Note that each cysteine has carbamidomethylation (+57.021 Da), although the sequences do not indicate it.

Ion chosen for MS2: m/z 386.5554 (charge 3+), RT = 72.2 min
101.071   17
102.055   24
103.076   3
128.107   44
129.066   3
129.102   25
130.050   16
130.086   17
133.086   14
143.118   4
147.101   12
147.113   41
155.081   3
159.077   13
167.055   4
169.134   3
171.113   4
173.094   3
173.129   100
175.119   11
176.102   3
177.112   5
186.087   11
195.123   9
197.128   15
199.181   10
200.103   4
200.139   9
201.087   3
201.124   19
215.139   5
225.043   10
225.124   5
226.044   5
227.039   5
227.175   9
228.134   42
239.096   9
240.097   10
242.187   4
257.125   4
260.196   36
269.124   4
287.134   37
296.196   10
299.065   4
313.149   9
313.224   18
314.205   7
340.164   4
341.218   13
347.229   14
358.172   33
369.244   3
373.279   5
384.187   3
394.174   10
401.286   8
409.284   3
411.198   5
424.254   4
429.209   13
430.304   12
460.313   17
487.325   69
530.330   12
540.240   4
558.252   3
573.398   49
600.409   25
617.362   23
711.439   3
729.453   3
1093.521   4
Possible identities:
- TGQAAELGGLLK (confidence 99%)
Mods: none
Elemental formula: C50H88N14O17
Theoretical neutral mass: 1156.6452 Da
Precursor error: -0.7 ppm
Share of listed intensity explained: 45%
Bonds covered: 10 of 11
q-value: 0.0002
Source protein: 26S proteasome non-ATPase regulatory subunit 11 (PSMD11, O00231)
Position in protein: 60-71
Measured neutral mass: 1156.644 Da
Order taken from the database: T1-G2
Identified fragments:
Q immonium	101.071
E immonium	102.055
y1-H2O	129.102
y1-NH3	130.086
y1	147.113
b2	159.077
internal-LGG	228.134
y2-H2O	242.187
internal-GQA	257.125
y2	260.196
b3-H2O	269.124
b3	287.134
b4-H2O	340.164
internal-LGGL	341.218
b4	358.172
y3	373.279
b5-H2O	411.198
b5	429.209
y4	430.304
y5	487.325
b6-H2O	540.240
b6	558.252
y6	600.409
y7-H2O	711.439
y7	729.453

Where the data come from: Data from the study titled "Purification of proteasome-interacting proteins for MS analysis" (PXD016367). In terms of species, the sample is from Homo sapiens. Sample conditions: strain: HCT116; material: cells; genotype: PSMD6-EGFP-3xFLAG knock-in (homozygous); treatment: formaldehyde cross-linking 0.2%; extract: anti-FLAG pull-down, FLAG peptide elution. Proteins were subjected to digestion with trypsin. Precursors were fragmented using HCD; instrument: Q Exactive.